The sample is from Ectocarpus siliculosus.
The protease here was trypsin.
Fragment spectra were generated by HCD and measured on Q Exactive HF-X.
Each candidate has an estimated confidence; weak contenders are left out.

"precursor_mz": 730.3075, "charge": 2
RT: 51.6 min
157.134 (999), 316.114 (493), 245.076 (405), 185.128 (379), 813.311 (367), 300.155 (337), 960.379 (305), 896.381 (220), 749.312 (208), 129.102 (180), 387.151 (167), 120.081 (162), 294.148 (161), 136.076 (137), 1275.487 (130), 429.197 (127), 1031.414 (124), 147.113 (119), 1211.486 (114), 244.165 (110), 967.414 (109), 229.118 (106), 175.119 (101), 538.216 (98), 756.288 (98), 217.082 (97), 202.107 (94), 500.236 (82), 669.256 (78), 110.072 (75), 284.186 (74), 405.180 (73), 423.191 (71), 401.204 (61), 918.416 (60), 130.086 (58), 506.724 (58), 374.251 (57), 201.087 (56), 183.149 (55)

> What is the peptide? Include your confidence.
AIDEAFGSMDEM[Oxidation]K (0.99)

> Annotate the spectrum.
157.134: a2
316.114: int. DEA
245.076: int. DE
185.128: b2
813.311: y7
300.155: b3
960.379: y8
896.381: y8-CH4SO
749.312: y7-CH4SO
129.102: y1-H2O
120.081: imm. F
294.148: y2
1275.487: y11
429.197: b4
1031.414: y9
147.113: y1
1211.486: y11-CH4SO
967.414: y9-CH4SO
229.118: int. ID
538.216: y4
756.288: y6
217.082: int. DE-CO
500.236: b5
669.256: y5
405.180: y3-H2O
423.191: y3
401.204: a4
130.086: y1-NH3
201.087: int. EA